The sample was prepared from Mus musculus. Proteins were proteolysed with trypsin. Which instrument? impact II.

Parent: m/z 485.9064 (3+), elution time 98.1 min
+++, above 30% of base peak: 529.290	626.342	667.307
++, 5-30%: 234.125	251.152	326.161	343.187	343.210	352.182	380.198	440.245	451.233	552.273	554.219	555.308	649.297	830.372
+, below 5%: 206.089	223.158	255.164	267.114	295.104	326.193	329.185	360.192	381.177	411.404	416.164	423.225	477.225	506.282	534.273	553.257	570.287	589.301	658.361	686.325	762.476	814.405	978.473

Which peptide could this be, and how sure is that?
LHEATDYPWRPA
Confidence in the match: 99%
Alternatives: none

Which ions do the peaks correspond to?
343.21 y3, 529.29 y4, 626.34 y5, 251.15 b2, 380.20 b3, 451.23 b4, 667.31 b6, 830.37 b7, 534.27 b5-H2O, 649.30 b6-H2O, 223.16 a2, 343.19 WR internal, 440.25 PWR internal

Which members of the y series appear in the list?
y3, y4 and y5.